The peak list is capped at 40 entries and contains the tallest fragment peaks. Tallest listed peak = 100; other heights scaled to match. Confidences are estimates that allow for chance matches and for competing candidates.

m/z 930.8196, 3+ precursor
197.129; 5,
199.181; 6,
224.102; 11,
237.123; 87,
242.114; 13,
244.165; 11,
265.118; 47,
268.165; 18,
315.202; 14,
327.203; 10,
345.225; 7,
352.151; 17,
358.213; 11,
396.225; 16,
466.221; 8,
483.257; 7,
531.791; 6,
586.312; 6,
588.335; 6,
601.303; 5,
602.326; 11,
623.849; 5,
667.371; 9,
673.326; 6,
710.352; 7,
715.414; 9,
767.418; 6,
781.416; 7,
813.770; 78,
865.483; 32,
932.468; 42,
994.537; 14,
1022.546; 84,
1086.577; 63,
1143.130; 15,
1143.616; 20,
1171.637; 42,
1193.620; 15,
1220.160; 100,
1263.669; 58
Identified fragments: 345.225 y3, 602.326 y5, 715.414 y6, 358.213 y6 2+, 1193.620 y10, 767.418 y13 2+, 865.483 y15 2+, 1022.546 y18 2+, 1086.577 y19 2+, 1143.130 y20 2+, 1171.637 y21 2+, 1220.160 y22 2+, 813.770 y22 3+, 1263.669 y23 2+, 265.118 b2, 352.151 b3, 601.303 b6-H2O, 237.123 a2, 197.129 internal PV, 224.102 internal SPG-H2O, 242.114 internal SPG, 268.165 internal PGL, 396.225 internal PGLQ
ID: TYSPGLQGQEPVRIASVEYLQEVAR (confidence 99%)
Mods: none
Elemental formula: C123H196N34O40
Mass error: +0.8 ppm
Share of listed intensity explained: 80%
Bond coverage: 12 of 24
From protein: E3 ubiquitin-protein ligase RNF213 (Rnf213, E9Q555)
Organism: Mus musculus
Observed mass: 2789.437 Da
Order not shown by the fragments: T1-Y2, G8-E10, P11-V12, R13-A15, S16-Y19, Q21-E22, V23-R25

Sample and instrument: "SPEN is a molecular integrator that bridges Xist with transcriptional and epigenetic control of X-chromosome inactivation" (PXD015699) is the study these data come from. organism=Mus musculus. Protease: trypsin. The instrument in this experiment was Q Exactive HF-X; ions were fragmented by HCD.